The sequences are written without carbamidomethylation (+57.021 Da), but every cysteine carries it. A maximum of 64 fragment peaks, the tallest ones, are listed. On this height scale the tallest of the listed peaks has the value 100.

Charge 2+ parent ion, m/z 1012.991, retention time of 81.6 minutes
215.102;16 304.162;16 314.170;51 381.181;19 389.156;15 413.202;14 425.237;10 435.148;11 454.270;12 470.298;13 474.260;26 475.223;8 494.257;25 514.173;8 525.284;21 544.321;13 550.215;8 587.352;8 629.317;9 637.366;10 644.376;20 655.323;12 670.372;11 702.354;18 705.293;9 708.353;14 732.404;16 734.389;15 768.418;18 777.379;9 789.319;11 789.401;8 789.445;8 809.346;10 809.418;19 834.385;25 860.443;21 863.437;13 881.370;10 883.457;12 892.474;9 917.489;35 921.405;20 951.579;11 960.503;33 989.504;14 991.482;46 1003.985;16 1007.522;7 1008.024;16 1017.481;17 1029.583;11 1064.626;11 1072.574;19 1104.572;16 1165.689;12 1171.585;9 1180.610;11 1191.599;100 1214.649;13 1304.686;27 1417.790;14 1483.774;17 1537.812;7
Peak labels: 304.162 = y2 | 474.260 = y4 | 587.352 = y5 | 644.376 = y6 | 834.385 = b7 | 860.443 = y8 | 921.405 = b8 | 991.482 = y9 | 1003.985 = p-H2O++ | 1017.481 = b9-NH3 | 1104.572 = y10 | 1191.599 = y11 | 1304.686 = y12 | 1417.790 = y13
Sequence: GCFNELISLMESGLGLER [high]
Modified residues: only the fixed ones | Intensity explained: 34% | Backbone bonds with an ion: 10 of 17 | Observed mass: 2023.967 Da | Residues whose order the peaks leave open: G1-E5, E11-S12, G15-L16, E17-R18

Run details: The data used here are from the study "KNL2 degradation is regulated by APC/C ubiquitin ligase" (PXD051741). Sample organism: Arabidopsis thaliana. Experimental condition: extract: IgG bead affinity purification, in-gel tryptic digest. Proteolysis was carried out with trypsin. Spectra from maXis.